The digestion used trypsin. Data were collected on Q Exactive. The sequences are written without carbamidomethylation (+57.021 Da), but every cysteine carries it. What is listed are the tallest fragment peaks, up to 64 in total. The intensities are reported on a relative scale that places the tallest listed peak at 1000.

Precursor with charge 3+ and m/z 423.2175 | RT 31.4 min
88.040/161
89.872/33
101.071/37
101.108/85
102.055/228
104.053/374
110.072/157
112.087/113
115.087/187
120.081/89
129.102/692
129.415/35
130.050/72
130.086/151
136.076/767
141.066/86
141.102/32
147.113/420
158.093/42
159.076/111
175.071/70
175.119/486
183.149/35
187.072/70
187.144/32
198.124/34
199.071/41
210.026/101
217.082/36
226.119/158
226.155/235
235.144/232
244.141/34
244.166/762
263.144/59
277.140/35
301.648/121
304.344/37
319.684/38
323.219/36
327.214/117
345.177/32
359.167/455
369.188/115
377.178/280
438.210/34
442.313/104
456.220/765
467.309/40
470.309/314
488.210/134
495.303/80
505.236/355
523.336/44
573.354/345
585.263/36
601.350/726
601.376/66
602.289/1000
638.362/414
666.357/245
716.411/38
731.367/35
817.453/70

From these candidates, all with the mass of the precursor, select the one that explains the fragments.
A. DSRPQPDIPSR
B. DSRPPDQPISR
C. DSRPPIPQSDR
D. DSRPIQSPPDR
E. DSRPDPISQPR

C, which is DSRPPIPQSDR. Matches (b and y ions) = 3 for A, 4 for B, 9 for C, 3 for D and 3 for E.

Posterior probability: 99%
Matched peaks:
a1	88.040
Imm-Q	101.071
Imm-R-NH3	112.087
y1-NH3	158.093
a2	175.071
y1	175.119
b5++	277.140
y5++	301.648
b3	359.167
y3	377.178
b4-H2O	438.210
b4	456.220
y4-NH3	488.210
y4	505.236
y5-NH3	585.263
y5	602.289
a6	638.362
b6	666.357